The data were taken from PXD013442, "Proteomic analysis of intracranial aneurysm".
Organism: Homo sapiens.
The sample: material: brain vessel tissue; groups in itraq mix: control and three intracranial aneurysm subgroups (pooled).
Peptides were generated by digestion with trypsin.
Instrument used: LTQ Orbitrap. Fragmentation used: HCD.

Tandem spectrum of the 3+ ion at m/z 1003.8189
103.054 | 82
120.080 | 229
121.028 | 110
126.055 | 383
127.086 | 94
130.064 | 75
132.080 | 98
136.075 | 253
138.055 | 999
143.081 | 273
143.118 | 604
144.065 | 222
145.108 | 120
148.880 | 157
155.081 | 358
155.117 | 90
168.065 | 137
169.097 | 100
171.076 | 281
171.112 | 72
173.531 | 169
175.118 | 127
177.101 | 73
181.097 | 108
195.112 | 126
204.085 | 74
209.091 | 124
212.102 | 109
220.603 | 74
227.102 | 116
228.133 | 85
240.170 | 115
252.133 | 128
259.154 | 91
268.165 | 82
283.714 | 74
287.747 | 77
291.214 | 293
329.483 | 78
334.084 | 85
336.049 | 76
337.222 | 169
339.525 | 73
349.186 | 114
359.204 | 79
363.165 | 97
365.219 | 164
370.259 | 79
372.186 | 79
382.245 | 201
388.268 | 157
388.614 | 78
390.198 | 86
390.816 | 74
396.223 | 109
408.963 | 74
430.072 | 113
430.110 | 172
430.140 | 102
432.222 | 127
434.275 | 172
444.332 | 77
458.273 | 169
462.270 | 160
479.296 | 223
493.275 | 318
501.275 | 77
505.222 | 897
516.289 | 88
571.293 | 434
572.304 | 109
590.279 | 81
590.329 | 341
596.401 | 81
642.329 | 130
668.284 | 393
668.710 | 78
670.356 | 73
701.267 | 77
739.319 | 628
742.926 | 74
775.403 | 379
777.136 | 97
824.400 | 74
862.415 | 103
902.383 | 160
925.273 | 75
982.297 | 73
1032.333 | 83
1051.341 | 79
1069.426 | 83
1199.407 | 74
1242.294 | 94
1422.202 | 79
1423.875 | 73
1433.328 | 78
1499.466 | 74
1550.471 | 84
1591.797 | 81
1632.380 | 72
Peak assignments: [(175.118, "y1"), (571.293, "y5"), (642.329, "y6"), (862.415, "y8"), (590.279, "y11^2+"), (259.154, "b2"), (390.198, "b3"), (505.222, "b4"), (668.284, "b5"), (739.319, "b6"), (902.383, "b7"), (372.186, "b3-H2O"), (252.133, "int. PPG"), (268.165, "int. PGL"), (349.186, "int. PPPG"), (365.219, "int. PPGL"), (396.223, "int. PGLQ"), (462.270, "int. PPPGL"), (493.275, "int. PPGLQ"), (590.329, "int. PPPGLQ"), (136.075, "Y immonium"), (145.108, "intact tag")]
Best match: (itraq4)-GGMDYAYIPPPGLQPEPGYGYAPNQGR (90%)
Modified residues: an iTRAQ 4-plex tag on the N-terminus; Monoisotopic mass: 3008.4249 Da; Precursor mass error: +3.3 ppm; Explained intensity: 32%; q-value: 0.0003; From protein: Lipoma-preferred partner (LPP, Q93052); Location: 269-295; Organism: Homo sapiens; Precursor neutral mass: 3008.435 Da